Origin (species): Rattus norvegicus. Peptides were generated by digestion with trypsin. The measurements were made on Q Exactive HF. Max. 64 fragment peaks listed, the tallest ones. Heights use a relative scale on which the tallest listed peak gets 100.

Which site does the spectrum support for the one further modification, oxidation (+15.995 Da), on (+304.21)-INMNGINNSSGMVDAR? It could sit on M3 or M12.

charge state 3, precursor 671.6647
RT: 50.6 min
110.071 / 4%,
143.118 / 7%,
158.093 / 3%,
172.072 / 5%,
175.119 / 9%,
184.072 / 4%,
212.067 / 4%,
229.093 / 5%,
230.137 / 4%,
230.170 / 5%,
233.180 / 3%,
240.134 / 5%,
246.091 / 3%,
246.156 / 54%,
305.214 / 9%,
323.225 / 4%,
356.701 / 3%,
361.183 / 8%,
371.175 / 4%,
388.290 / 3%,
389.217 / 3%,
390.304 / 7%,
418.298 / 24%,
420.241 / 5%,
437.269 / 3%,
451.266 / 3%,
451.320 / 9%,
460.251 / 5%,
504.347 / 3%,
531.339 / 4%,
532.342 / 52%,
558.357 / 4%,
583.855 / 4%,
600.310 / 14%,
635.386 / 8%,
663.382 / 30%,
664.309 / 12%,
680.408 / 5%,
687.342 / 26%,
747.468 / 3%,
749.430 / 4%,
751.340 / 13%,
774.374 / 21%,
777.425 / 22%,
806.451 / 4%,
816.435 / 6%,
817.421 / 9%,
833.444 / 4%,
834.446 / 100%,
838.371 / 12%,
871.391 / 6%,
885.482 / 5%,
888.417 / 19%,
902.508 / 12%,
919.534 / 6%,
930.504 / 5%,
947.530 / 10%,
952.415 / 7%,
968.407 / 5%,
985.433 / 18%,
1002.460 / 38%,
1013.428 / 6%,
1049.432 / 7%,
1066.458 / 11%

b3 at 663.382, b4 at 777.425 and b5 at 834.446 will fit M12 but will not fit M3. The position is M12, as in (+304.21)-INMNGINNSSGM(+15.99)VDAR.

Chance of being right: 0.99
Peak assignments:
m/z 175.119: y1
m/z 246.156: y2
m/z 361.183: y3
m/z 460.251: y4
m/z 664.309: y6
m/z 751.340: y7
m/z 838.371: y8
m/z 952.415: y9
m/z 1066.458: y10
m/z 418.298: b1
m/z 532.342: b2
m/z 663.382: b3
m/z 777.425: b4
m/z 834.446: b5
m/z 947.530: b6
m/z 158.093: y1-17
m/z 600.310: y6-64
m/z 687.342: y7-64
m/z 774.374: y8-64
m/z 888.417: y9-64
m/z 1002.460: y10-64
m/z 1049.432: y10-17
m/z 816.435: b5-18
m/z 817.421: b5-17
m/z 930.504: b6-17
m/z 390.304: a1
m/z 504.347: a2
m/z 635.386: a3
m/z 749.430: a4
m/z 806.451: a5
m/z 919.534: a6
m/z 172.072: int NG
m/z 229.093: int NN
m/z 246.091: int NM
m/z 305.214: intact tag